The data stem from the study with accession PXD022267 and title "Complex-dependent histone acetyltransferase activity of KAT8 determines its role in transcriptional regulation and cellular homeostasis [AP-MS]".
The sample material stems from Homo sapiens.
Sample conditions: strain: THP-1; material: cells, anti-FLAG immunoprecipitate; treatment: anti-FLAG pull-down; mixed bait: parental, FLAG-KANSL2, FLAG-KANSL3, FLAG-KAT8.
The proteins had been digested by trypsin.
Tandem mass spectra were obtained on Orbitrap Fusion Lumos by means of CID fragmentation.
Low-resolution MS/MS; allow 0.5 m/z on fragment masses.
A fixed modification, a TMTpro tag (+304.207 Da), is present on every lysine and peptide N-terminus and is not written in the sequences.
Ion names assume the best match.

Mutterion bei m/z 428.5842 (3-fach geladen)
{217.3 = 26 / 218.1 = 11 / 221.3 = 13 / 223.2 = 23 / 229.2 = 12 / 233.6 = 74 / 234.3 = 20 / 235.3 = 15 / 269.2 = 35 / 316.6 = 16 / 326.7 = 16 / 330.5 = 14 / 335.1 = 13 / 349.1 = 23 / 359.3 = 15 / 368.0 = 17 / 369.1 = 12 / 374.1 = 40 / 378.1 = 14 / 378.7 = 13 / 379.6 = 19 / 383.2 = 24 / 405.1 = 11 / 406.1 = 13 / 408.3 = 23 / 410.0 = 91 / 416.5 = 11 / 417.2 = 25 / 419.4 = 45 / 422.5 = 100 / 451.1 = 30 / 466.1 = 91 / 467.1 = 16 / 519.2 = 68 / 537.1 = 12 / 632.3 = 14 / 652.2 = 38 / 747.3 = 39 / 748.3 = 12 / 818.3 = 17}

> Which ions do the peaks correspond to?
ion	m/z
y4^2+	233.6
y5^2+	269.2
y6^2+	326.7
y3	369.1
b4^2+	374.1
a1	378.1
y7^2+	383.2
b1	406.1
b5^2+	410.0
precursor-18^3+	422.5
y4	466.1
y4 13C	467.1
b2	519.2
y5	537.1
b3	632.3
y6	652.2
b4	747.3
b4 13C	748.3
b5	818.3

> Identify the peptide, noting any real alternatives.
TIIDAPGHR
Confidence: 99%

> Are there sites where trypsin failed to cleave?
None.

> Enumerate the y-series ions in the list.
y3, y4, y5, y6 and y7.